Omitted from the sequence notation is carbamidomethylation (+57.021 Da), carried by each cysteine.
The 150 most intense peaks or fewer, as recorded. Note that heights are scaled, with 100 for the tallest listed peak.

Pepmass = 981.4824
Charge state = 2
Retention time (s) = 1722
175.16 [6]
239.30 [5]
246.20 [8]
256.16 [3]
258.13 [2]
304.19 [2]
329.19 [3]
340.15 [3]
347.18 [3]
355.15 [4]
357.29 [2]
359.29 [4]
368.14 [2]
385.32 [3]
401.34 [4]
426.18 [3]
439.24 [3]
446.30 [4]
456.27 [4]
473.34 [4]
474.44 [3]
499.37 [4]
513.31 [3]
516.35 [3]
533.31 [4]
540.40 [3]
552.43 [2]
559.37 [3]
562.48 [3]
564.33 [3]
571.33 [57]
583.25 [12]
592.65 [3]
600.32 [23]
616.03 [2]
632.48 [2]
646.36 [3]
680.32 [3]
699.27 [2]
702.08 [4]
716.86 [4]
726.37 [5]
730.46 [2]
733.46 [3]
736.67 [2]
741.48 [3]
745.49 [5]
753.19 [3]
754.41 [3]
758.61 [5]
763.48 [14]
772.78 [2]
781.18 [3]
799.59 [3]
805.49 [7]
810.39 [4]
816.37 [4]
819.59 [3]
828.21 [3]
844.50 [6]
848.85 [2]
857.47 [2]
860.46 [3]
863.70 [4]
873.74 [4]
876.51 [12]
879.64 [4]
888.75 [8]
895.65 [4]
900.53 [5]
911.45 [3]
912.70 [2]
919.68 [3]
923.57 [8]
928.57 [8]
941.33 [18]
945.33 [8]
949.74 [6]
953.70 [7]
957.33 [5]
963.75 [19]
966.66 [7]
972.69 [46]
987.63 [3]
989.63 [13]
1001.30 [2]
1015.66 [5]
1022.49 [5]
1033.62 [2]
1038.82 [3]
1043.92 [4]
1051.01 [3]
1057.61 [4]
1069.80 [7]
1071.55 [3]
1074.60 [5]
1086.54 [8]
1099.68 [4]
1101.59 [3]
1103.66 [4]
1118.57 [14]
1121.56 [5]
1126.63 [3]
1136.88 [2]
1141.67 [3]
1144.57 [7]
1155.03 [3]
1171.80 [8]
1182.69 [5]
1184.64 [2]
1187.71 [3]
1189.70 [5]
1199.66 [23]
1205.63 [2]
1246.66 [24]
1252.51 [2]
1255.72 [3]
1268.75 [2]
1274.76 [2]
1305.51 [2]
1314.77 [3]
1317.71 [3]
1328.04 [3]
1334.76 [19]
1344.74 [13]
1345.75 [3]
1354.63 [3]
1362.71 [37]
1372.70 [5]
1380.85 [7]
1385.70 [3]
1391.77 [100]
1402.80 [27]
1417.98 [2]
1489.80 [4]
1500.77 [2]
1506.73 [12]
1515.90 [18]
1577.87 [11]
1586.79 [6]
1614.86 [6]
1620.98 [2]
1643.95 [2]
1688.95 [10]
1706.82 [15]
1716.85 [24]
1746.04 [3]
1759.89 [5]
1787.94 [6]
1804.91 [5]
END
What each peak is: y12 at 1391.77 | b5 at 571.33 | p-H2O^2 at 972.69 | b12 at 1362.71 | b15 at 1716.85 | b11 at 1199.66 | y5 at 600.32 | y11 at 1334.76 | y15 at 1706.82 | y6 at 763.48 | y9 at 1118.57 | y8 at 989.63 | b12-H2O at 1344.74 | y5-NH3 at 583.25 | y7 at 876.51 | y13 at 1506.73 | y14 at 1577.87 | a15 or y15-H2O at 1688.95 | y2 at 246.20 | b10 at 1086.54 | b16 at 1787.94 | y1 at 175.16 | b8 at 844.50 | b11-NH3 at 1182.69 | a16 at 1759.89 | b4 at 456.27 | b2 at 256.16 | y11-NH3 at 1317.71 | b3 at 385.32 | y9-NH3 at 1101.59 | b4-NH3 at 439.24 | b3-NH3 at 368.14
Candidate sequences:
* VREADGSEELLYPQEAR (prob. 0.99)
Chemical formula: C83H132N24O31 | Precursor mass error: +0.6 ppm | Bonds covered: 12 of 16 | Observed mass: 1960.950 Da

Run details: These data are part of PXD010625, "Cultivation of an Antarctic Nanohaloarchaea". Experimental condition: run type: fraction series; organism: Candidatus Nanohaloarchaeum antarcticus with Halorubrum lacusprofundi (enrichment co-culture); material: cells (whole cell protein extract); extract: SDS-PAGE gel slice, in-gel trypsin digest; fraction: gel slice 52-95 kDa. The enzyme used for digestion was trypsin. Instrument of acquisition: Orbitrap Fusion Lumos. Fragments were measured at unit resolution, so match them within 0.5 m/z.